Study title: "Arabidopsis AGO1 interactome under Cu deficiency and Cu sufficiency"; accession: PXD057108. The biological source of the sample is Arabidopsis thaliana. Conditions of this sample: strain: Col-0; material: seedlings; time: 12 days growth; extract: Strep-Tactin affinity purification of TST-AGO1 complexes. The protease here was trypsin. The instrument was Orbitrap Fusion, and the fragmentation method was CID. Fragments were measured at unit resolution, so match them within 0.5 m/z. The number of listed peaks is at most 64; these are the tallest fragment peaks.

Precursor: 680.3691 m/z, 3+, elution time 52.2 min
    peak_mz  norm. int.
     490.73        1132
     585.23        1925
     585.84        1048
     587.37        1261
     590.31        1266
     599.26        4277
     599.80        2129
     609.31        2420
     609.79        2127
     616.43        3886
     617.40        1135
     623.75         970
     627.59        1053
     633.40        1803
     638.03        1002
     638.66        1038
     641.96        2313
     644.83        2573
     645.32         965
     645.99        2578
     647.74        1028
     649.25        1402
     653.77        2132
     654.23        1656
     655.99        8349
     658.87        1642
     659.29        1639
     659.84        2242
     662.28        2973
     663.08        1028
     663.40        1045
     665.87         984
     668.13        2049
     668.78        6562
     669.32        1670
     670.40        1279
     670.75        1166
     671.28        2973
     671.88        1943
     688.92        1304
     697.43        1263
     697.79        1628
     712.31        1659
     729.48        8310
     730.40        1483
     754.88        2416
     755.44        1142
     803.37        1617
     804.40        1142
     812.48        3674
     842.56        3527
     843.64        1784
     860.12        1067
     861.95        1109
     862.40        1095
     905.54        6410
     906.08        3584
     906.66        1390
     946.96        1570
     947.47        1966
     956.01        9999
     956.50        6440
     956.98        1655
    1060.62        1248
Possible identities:
* KTSVDDQASQHLLSLLQR - 0.99
PTMs: none; Monoisotopic mass: 2038.0807 Da; Precursor error: +2.3 ppm; Matched intensity: 41%; Bonds covered: 10 of 17; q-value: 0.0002; Neutral mass: 2038.085 Da
Peak labels: 616.43: y5 | 729.48: y6 | 842.56: y7 | 633.40: y11^2+ | 697.43: y12^2+ | 754.88: y13^2+ | 861.95: y15^2+ | 905.54: y16^2+ | 956.01: y17^2+ | 1060.62: b10 | 599.26: b11^2+ | 655.99: b12^2+ | 812.48: y14^2+ or b15^2+ | 617.40: y5 M+1 | 730.40: y6 M+1 | 843.64: y7 M+1